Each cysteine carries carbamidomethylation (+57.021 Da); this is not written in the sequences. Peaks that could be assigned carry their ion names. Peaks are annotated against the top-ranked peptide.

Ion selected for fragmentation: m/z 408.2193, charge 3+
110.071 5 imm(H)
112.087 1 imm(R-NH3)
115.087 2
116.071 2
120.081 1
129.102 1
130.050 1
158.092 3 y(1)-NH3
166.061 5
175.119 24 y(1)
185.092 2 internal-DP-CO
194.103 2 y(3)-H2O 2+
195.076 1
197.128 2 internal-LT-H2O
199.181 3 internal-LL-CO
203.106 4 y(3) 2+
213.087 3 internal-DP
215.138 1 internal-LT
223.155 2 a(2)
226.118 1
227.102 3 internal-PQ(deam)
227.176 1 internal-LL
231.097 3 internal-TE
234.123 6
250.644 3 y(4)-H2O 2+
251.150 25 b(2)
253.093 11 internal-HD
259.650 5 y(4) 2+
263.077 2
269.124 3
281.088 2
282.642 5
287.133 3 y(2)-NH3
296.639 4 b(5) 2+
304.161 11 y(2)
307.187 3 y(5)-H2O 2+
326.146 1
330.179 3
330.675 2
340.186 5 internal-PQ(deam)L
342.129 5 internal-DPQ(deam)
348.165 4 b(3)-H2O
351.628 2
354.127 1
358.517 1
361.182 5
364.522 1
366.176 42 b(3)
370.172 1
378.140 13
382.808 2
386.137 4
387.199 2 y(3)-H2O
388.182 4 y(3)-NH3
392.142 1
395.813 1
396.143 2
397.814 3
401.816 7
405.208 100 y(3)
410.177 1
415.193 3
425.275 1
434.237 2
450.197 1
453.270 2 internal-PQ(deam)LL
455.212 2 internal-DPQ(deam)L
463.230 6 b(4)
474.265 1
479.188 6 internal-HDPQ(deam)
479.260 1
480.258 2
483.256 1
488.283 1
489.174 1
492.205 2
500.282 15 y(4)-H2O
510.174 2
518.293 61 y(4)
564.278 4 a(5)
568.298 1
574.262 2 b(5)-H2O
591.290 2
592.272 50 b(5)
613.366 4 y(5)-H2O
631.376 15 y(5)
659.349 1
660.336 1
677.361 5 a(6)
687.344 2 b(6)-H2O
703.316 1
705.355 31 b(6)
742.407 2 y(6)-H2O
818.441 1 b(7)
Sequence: IHDPQ(deam)LLTER
How sure: very high
Could also be: none found
Modifications: deamidation on Q5 | Error: +0.6 ppm | Share of listed intensity explained: 82% | Backbone bonds with an ion: 8 of 9 | From protein: Aspartate--tRNA ligase, cytoplasmic (DARS1, P14868) | Protein positions: 432-441 | Precursor neutral mass: 1221.636 Da | Stretches of unproven order: I1-H2

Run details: organism=Homo sapiens. The digest was prepared with trypsin. Peptides were fragmented with HCD.